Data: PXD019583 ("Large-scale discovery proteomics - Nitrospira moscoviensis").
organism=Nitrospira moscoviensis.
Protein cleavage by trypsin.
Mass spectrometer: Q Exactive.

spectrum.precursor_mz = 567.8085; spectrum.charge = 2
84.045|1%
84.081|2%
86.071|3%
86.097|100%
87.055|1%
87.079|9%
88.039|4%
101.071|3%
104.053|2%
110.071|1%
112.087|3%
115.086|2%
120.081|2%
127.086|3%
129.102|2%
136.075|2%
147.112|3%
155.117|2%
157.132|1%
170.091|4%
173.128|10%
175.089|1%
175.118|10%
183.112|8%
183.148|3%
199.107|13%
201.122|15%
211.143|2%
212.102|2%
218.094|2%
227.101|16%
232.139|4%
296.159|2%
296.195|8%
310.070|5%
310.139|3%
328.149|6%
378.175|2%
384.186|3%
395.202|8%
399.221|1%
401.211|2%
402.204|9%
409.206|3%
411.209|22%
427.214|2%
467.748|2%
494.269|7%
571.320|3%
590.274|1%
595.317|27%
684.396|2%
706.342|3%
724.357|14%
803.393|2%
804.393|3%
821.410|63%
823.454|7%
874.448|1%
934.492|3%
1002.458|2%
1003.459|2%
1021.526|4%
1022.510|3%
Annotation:
86.097  Imm-L/I
821.410  y7
595.317  y5
411.209  y7++
227.101  internal-PE
201.122  b2
724.357  y6
199.107  internal-PE-CO
175.118  y1
173.128  a2
402.204  y7-H2O++
183.112  b2-H2O
296.195  b3-H2O
395.202  y3
494.269  y4
328.149  internal-PET
232.139  y2
1021.526  y9
706.342  y6-H2O
934.492  y8
112.087  Imm-R-NH3
310.139  internal-PET-H2O
183.148  internal-LP-CO
378.175  y3-NH3
211.143  internal-LP
803.393  y7-H2O
467.748  y8++
136.075  Imm-Y
427.214  internal-SLPE
84.045  Imm-E-H2O
590.274  internal-PETVY
Peptide call: LSLPETVYGR
Probability: 99%
Modified residues: none; Chemical formula: C51H83N13O16; Precursor error: -5.0 ppm; Explained intensity: 81%; Cleavages seen: 9 of 9; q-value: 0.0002; Protein match: Uncharacterized protein (NITMOv2_1768, A0A0K2GB67); Precursor neutral mass: 1133.602 Da